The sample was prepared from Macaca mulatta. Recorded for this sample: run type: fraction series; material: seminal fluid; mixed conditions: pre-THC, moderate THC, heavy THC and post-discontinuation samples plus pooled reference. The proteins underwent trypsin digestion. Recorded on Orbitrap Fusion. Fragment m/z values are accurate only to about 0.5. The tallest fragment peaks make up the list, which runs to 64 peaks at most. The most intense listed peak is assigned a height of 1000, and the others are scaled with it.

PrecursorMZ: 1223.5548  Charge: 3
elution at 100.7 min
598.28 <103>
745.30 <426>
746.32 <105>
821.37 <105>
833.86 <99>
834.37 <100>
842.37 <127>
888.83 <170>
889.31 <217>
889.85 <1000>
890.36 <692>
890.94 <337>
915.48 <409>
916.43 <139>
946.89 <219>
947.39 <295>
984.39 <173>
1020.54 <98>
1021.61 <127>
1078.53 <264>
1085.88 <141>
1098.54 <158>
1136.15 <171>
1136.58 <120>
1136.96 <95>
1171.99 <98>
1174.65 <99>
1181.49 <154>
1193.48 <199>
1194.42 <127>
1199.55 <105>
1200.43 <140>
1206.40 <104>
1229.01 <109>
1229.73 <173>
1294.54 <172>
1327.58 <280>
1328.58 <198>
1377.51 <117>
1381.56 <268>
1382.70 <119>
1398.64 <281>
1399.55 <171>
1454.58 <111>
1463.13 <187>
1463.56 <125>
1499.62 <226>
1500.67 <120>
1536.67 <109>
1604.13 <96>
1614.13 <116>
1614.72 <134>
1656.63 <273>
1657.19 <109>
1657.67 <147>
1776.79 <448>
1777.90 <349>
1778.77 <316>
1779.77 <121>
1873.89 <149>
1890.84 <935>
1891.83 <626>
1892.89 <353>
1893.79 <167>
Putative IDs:
  (+304.21)-WESNYNTQATNYNPGDQSTDYGIFQINSH (very high, 99%)
Chemical formula: C154[13C]7H227N41[15N]2O56
Calculated monoisotopic mass: 3667.6412 Da
Precursor error: +0.4 ppm
Intensity explained: 67%
Cleavages seen: 17 of 28
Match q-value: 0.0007
Precursor neutral mass: 3667.643 Da
Specificity: one end was not made by the enzyme
Order not shown by the fragments: W1-N4, N11-Y12, P14-Q17, G22-I23, Q25-I26, N27-H29
Identified fragments:
598.28  y5
745.30  y6
746.32  y6 13C
821.37  b4
889.85  y16++
915.48  y8
916.43  y8 13C
947.39  y17++
984.39  b5
1078.53  y9
1085.88  y19++
1098.54  b6
1136.15  y20++
1171.99  y21++
1181.49  b7-H2O
1193.48  y10
1194.42  y10 13C
1199.55  b7
1229.73  b19-H2O++
1294.54  y11
1327.58  b8
1328.58  b8 13C
1377.51  b21++
1381.56  y12
1382.70  y12 13C
1398.64  b9
1399.55  b9 13C
1463.13  b23++
1499.62  b10
1500.67  b10 13C
1536.67  b24++
1656.63  b26++
1776.79  b12
1777.90  b12 13C
1873.89  b13-NH3
1890.84  b13
1891.83  b13 13C